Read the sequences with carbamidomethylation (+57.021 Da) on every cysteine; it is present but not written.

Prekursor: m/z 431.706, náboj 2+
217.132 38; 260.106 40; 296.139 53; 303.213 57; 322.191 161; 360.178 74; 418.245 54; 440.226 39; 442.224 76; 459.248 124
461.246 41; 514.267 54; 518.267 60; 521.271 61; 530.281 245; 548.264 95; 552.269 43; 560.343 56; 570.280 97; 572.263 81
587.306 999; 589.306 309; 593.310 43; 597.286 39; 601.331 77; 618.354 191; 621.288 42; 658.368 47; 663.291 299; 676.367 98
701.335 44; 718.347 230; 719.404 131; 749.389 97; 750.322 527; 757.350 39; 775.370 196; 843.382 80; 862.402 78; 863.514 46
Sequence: SGMGAHFR (prob. 0.99)
Elemental formula: C36H55N13O10S
Bond coverage: 6 of 7
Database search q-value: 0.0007
Measured neutral mass: 861.397 Da
Interpreted peaks: 322.191: y2 +FR, 459.248: y3 +H, 530.281: y4 +A, 587.306: y5 +G, 718.347: y6 +M, 775.370: y7 +G, 442.224: y3-NH3, 570.280: y5-NH3, 862.402: prec, 260.106: internal MGA

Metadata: The sample material stems from Adineta vaga. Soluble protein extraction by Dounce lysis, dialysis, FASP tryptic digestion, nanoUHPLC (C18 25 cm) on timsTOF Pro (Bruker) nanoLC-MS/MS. Experimental condition: material: whole animal soluble protein extract. enzyme=trypsin. MS instrument: timsTOF Pro.